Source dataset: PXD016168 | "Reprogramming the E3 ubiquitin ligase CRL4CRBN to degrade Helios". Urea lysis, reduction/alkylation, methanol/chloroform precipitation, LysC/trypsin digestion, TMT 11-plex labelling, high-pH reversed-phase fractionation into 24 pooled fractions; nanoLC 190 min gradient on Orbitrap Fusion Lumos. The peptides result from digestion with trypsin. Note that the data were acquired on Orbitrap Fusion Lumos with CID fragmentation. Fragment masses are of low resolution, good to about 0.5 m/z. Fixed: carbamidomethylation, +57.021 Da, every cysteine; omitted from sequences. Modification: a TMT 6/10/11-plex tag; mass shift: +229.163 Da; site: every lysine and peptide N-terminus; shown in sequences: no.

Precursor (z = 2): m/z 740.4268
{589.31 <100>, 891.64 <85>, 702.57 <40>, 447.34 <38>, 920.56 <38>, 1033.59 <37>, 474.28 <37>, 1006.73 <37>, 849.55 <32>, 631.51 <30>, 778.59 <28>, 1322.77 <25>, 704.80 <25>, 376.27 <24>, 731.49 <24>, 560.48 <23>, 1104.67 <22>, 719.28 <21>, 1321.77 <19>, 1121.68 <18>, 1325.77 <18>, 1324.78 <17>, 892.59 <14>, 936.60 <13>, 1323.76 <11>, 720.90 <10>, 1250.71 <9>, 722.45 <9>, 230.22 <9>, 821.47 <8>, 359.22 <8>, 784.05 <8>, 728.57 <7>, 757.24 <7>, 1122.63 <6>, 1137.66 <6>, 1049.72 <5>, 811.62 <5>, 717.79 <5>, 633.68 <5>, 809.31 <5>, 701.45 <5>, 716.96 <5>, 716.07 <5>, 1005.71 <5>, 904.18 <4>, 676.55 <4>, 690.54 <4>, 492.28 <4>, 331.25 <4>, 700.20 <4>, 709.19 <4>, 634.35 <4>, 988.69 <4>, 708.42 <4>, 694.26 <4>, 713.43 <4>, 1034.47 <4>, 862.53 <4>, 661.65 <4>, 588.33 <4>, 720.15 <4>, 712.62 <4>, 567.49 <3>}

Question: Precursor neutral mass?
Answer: From (m/z − 1.00728) × 2 we get 1478.839 Da.

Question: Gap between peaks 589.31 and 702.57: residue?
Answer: The step is 113.26; leucine or isoleucine (L/I) has residue mass 113.08 and matches it.

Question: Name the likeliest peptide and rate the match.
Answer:
1) EDDLFAIAK (very high)

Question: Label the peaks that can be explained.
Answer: {"331.25": "a1", "359.22": "b1", "376.27": "y1", "447.34": "y2", "474.28": "b2", "560.48": "y3", "589.31": "b3", "631.51": "y4", "702.57": "b4", "731.49": "p-H2O++", "778.59": "y5", "821.47": "a5", "849.55": "b5", "891.64": "y6", "892.59": "y6 M+1", "920.56": "b6", "988.69": "y7-H2O", "1005.71": "a7", "1006.73": "y7", "1033.59": "b7", "1034.47": "b7 M+1", "1104.67": "b8", "1121.68": "y8", "1122.63": "y8 M+1"}

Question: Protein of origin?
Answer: WASH complex subunit 2A (WASHC2A, Q641Q2), residues 670 to 678; number of other genes with the same peptide: 1.